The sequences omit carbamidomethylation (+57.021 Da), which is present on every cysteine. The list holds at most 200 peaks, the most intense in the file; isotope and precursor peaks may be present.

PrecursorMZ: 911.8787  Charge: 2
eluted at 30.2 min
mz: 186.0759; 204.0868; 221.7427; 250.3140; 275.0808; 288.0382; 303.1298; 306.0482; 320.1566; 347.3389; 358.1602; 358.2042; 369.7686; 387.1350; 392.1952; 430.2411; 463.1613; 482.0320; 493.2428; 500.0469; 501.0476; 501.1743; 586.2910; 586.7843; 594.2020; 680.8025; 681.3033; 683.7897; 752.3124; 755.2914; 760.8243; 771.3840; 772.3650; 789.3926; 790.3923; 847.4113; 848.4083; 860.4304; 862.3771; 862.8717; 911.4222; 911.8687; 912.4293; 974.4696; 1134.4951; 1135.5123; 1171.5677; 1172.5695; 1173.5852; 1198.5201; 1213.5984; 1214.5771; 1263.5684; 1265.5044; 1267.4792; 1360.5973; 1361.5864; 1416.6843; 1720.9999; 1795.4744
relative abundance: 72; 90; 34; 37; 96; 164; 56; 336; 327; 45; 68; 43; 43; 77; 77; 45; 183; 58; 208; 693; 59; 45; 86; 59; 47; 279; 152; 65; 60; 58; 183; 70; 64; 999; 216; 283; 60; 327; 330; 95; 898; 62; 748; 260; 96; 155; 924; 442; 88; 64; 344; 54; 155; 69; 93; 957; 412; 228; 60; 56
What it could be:
- STNCPECNAPAQTNMK (confidence 99%)
Modifications: only the fixed ones
Chemical formula: C70H115N23O28S3
Calculated monoisotopic mass: 1821.7444 Da
Precursor error: -0.9 ppm
Protein's organism: Homo sapiens
Observed mass: 1821.743 Da
Residues the ladder does not order: S1-N3, P5-E6, P10-Q12, N14-K16
Ions assigned: y7+ = 789.3926 | y12+ = 1360.5973 | y8+ = 860.4304 | y12++ = 680.8025 | y9+ = 974.4696 | y7+ isotope = 790.3923 | y4+ = 493.2428 | y13++ = 760.8243 | b4+ = 463.1613 | y12++ isotope = 681.3033 | y10+ = 1134.4951 | int NC = 275.0808 | y3+ = 392.1952 | int CPE = 387.1350 | y7-H2O+ = 771.3840 | y7-NH3+ = 772.3650 | y13-NH3++ = 752.3124 | b3+ = 303.1298 | int NCPE = 501.1743

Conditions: Sample origin: Homo sapiens. Conditions of this sample: material: cell lysate tryptic digest; method: 1D RP UHPLC-MS/MS, 240 min gradient. Fragmentation: HCD.